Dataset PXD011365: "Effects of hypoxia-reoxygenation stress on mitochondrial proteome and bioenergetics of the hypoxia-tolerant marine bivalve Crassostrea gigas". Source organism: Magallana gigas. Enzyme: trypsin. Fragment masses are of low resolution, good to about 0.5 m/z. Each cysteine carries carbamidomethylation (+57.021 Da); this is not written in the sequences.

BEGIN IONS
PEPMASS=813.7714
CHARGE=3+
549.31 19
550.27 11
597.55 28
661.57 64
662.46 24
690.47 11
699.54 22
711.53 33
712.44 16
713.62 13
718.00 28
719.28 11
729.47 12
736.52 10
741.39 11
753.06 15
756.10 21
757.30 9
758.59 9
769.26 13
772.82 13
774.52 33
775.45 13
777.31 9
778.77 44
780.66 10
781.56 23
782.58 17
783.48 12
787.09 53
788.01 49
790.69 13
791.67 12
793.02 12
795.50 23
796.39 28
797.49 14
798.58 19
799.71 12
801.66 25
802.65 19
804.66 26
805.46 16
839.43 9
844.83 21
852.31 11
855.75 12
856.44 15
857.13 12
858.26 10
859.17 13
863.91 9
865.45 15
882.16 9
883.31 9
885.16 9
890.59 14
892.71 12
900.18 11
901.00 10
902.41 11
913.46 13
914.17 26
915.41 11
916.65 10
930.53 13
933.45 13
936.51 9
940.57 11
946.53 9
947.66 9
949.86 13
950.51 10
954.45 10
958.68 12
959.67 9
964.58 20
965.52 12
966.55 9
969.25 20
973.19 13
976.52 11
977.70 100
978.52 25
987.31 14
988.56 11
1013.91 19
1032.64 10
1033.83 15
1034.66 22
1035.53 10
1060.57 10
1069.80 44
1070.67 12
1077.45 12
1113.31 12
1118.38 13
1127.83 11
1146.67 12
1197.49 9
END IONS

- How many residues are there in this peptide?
  The peptide is 20 residues long.

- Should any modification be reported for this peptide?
  No modification to report.

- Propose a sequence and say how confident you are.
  {"WDAIQDYLIKPEQQPVILNR": "99%"}

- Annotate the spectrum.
  y6: 711.53
y7: 839.43
y11++: 661.57
y12++: 718.00
y13++: 774.52
y16++: 977.70
y18++: 1069.80
b6: 729.47
b15++ or y15++: 913.46
y6 13C: 712.44

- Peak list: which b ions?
  b6.

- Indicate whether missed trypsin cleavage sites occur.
  No.

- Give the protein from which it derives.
  Uncharacterized protein (A0A8W8KF71), residues 356 to 375 (other genes whose proteins hold it: 2).